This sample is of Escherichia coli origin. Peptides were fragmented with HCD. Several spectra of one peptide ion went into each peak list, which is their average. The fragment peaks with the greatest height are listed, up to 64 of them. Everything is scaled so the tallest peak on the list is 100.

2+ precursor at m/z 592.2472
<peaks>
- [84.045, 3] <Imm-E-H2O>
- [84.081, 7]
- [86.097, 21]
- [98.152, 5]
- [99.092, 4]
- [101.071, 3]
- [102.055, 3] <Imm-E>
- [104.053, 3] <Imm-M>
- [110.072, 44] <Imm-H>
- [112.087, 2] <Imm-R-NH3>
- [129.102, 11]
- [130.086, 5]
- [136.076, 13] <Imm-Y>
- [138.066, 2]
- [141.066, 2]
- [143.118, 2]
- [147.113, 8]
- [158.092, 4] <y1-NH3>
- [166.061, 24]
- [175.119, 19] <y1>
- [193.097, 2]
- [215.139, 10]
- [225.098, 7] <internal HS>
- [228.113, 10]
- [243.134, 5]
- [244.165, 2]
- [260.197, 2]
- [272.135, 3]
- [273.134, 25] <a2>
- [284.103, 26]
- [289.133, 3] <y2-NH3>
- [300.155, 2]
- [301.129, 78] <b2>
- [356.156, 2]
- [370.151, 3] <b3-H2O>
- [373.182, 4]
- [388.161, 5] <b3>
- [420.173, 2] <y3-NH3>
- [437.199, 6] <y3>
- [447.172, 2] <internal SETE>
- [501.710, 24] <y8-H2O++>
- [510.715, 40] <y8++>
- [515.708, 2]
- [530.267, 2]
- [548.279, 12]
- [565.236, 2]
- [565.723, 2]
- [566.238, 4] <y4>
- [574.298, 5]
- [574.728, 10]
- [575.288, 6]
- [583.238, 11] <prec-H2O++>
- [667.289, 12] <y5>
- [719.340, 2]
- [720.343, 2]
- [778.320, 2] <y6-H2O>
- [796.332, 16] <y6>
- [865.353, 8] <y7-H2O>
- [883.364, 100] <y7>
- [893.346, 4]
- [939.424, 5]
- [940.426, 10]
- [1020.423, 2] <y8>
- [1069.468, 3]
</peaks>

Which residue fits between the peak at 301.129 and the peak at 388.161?
Taking the difference yields 87.032, in agreement with serine (S), residue mass 87.032.

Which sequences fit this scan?
YHSETEMMR (99%)

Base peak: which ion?
Ion: y7. m/z: 883.364. Corresponds to the last 7 residues (SETEMMR), charge 1+.

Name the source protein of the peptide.
Glycine dehydrogenase (decarboxylating) (gcvP, P33195), residues 482 to 490.

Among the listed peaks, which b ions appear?
b2 and b3.

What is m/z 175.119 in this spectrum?
The annotation at m/z 175.119 is y1, which stands for the last residue (R), charge 1+.